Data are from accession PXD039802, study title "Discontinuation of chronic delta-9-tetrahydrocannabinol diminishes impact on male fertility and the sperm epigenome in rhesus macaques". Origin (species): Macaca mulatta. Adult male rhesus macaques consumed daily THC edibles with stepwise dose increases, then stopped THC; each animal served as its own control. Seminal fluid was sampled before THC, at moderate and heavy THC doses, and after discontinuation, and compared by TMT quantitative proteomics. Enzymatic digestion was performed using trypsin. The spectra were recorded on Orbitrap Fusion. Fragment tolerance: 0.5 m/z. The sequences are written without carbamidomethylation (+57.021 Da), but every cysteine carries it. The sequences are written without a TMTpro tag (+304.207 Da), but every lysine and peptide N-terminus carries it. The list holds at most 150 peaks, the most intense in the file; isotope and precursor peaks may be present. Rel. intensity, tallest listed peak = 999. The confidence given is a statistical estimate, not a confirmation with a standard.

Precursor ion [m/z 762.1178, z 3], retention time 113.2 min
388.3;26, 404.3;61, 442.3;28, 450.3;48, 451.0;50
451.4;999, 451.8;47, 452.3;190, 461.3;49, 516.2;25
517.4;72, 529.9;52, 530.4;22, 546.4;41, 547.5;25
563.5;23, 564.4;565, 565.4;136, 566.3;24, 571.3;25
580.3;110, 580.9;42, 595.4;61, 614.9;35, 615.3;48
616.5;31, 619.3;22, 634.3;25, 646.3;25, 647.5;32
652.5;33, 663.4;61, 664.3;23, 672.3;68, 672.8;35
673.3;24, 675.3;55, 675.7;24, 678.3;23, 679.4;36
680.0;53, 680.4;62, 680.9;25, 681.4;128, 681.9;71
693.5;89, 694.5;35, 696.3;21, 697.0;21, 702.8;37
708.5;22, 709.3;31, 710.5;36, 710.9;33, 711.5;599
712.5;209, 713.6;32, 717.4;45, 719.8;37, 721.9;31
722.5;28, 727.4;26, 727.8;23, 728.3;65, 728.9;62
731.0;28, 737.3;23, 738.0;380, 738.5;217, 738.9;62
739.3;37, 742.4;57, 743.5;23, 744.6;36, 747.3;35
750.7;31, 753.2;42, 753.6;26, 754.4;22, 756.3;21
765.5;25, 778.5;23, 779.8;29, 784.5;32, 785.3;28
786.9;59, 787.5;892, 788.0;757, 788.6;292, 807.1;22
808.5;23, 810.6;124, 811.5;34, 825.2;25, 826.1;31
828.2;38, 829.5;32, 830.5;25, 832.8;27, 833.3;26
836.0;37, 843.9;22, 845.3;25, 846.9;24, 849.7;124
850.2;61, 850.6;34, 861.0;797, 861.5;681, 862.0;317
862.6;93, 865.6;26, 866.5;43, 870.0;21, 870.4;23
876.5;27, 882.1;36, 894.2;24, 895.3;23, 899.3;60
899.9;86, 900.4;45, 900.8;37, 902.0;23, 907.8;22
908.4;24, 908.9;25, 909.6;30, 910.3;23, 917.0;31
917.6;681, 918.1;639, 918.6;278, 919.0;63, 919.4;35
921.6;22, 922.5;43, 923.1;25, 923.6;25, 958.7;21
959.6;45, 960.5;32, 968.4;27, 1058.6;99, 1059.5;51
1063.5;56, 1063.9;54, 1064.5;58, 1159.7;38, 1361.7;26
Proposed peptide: VLPDTEVTSDLVFLK
Certainty: 0.99
Elemental formula: C93[13C]14H176N18[15N]4O31
Calculated monoisotopic mass: 2283.3223 Da
Precursor mass error: +4.1 ppm
Matched intensity: 44%
Backbone bonds with an ion: 10 of 14
Organism: Macaca mulatta
Precursor neutral mass: 2283.332 Da
Residues whose order the peaks leave open: P3-E6, S9-D10
Annotated peaks: 404.3 b1; 451.4 y1; 517.4 b2; 564.4 y2; 565.4 y2+i; 580.3 b8²⁺; 681.4 b10²⁺; 693.5 y3-H2O; 711.5 y3; 712.5 y3+i; 738.0 b11²⁺; 787.5 b12²⁺; 810.6 y4; 811.5 y4+i; 861.0 b13²⁺; 917.6 b14²⁺; 959.6 b6; 960.5 b6+i; 1058.6 b7; 1059.5 b7+i; 1159.7 b8; 1361.7 b10